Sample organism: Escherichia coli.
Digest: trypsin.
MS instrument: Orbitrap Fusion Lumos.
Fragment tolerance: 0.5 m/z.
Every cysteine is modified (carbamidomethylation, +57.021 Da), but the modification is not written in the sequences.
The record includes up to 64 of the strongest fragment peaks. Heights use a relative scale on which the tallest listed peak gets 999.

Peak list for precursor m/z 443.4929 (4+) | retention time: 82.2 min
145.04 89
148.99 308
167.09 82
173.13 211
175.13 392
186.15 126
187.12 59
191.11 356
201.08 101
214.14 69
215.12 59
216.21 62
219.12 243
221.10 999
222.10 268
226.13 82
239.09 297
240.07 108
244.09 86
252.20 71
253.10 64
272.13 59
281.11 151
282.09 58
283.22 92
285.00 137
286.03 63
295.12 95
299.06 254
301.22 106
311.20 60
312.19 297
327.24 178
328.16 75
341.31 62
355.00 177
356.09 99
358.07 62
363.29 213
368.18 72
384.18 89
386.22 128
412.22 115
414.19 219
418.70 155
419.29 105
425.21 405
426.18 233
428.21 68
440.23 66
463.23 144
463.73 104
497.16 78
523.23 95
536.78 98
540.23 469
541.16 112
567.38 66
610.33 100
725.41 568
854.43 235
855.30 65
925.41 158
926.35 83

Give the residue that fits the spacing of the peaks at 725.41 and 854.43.
Gap of 129.02 observed, consistent with residue mass 129.04 for glutamate (E).

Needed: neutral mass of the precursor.
The m/z less the proton mass (1.00728), all multiplied by 4, is 1769.942 Da.

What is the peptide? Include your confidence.
DKGLLTAFAEGKDIHR
Assignment confidence: 99%
Also possible: none in contention

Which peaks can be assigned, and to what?
y1 = 175.13 | y2 = 312.19 | y3 = 425.21 | y4 = 540.23 | y6 = 725.41 | y6^2 = 363.29 | y7 = 854.43 | y8 = 925.41 | y8^2 = 463.23 | y9^2 = 536.78 | b2 = 244.09 | b3 = 301.22 | b4 = 414.19 | y2-17 = 295.12 | y4-17 = 523.23 | b2-18 = 226.13 | b6-18 = 610.33 | a2 = 216.21 | a4 = 386.22 | y4 13C = 541.16 | y7 13C = 855.30 | y8 13C = 926.35

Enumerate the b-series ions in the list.
b2, b3 and b4.

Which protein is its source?
DNA polymerase I (polA, P00582), residues 720 to 735.